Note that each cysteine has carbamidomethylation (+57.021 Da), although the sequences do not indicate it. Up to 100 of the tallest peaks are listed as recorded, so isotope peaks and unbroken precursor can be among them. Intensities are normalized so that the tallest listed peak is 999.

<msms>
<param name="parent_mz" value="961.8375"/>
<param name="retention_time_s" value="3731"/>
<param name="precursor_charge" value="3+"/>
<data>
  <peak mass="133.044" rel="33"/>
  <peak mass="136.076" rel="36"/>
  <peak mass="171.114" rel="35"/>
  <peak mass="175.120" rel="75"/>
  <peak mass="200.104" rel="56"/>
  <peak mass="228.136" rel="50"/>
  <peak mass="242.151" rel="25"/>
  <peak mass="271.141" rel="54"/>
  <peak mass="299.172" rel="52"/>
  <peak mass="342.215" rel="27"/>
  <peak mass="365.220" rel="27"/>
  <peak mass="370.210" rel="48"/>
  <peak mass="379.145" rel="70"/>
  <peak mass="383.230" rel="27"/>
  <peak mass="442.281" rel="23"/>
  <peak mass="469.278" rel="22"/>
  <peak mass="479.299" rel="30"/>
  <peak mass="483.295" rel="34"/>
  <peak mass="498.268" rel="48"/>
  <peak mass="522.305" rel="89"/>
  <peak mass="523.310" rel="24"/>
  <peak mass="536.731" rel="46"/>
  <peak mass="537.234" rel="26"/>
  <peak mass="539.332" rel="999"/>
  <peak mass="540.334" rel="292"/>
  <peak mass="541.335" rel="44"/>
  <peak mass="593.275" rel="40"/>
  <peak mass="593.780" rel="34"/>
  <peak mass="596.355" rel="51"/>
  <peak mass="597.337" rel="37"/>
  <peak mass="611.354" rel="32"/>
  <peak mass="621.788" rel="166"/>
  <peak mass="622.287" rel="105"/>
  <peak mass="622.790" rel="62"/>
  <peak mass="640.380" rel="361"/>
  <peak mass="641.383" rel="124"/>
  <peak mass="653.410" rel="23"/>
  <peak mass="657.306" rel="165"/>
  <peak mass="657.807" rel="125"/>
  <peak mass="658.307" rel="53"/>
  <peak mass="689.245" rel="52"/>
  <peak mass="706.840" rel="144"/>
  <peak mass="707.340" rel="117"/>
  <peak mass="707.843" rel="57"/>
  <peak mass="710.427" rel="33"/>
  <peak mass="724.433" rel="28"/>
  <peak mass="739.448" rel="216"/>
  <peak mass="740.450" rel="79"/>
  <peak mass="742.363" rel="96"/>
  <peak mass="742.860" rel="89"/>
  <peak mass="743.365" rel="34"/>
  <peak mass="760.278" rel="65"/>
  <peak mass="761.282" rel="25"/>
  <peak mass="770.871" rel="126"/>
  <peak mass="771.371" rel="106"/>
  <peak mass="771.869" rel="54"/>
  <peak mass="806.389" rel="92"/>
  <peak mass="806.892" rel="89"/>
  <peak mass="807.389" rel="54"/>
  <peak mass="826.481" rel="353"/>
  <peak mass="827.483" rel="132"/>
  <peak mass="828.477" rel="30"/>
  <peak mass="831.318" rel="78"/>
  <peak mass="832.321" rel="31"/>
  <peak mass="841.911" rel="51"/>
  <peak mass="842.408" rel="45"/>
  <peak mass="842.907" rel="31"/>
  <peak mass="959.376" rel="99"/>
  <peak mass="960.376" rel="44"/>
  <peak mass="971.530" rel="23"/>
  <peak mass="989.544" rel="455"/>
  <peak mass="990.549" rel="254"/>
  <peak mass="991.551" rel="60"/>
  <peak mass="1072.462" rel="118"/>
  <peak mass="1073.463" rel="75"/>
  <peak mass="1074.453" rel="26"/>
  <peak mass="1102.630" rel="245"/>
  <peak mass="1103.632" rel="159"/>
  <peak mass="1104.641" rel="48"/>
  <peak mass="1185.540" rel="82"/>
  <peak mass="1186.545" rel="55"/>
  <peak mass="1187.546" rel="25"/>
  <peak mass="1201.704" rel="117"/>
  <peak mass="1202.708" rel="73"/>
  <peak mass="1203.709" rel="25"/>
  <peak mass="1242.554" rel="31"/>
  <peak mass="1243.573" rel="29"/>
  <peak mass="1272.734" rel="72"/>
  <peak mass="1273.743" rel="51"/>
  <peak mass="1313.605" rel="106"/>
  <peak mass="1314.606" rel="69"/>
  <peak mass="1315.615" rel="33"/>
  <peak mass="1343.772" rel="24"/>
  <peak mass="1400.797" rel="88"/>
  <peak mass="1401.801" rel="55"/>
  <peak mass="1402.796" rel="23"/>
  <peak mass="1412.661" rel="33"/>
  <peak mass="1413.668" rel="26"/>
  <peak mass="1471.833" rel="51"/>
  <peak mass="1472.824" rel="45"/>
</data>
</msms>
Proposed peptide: AFCYM[Oxidation]AAQLLGAVAGAAVLYSVTPPAVR [very strong]
Modifications: oxidation on M5
Elemental formula: C131H207N33O36S2
Precursor error: +2.9 ppm
Bond coverage: 21 of 27
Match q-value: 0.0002
Protein match: Lens fiber major intrinsic protein (MIP, P30301)
Species: Homo sapiens
Stretches of unproven order: A1-C3, Y4-M5, G11-A12, P25-V27
Ion assignments: 133.044 imm. C(cam), 136.076 imm. Y, 171.114 internal LG, 175.120 y1, 200.104 internal AQ, 228.136 internal GAV, 242.151 internal QL, 271.141 internal AAQ, 299.172 internal GAVA, 365.220 internal PPAV, 379.145 b3, 442.281 y4, 522.305 y5-17, 523.310 y5-17 iso1, 539.332 y5, 540.334 y5 iso1, 541.335 y5 iso2, 640.380 y6, 641.383 y6 iso1, 689.245 b5, 739.448 y7, 740.450 y7 iso1, 760.278 b6, 761.282 b6 iso1, 826.481 y8, 827.483 y8 iso1, 831.318 b7, 832.321 b7 iso1, 959.376 b8, 960.376 b8 iso1, 971.530 y9-18, 989.544 y9, 990.549 y9 iso1, 991.551 y9 iso2, 1072.462 b9, 1073.463 b9 iso1, 1102.630 y10, 1103.632 y10 iso1, 1104.641 y10 iso2, 1185.540 b10, 1186.545 b10 iso1, 1187.546 b10 iso2, 1201.704 y11, 1202.708 y11 iso1, 1203.709 y11 iso2, 1272.734 y12, 1273.743 y12 iso1, 1313.605 b12, 1314.606 b12 iso1, 1315.615 b12 iso2, 1343.772 y13, 1400.797 y14, 1401.801 y14 iso1, 1402.796 y14 iso2, 1471.833 y15

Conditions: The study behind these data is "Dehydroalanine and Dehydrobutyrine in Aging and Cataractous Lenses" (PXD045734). The sample was prepared from Homo sapiens. Lens regions homogenized and split into water-soluble, urea-soluble and urea-insoluble fractions; reduced, alkylated, trypsin-digested, STAGE-tip cleaned; nanoLC C18 90-min gradient, Q Exactive Plus, data-dependent HCD MS/MS. Sample details: material: lens fiber cells; extract: urea-insoluble fraction; lens region: outer nucleus. Proteins were proteolysed with trypsin. Acquired with HCD fragmentation.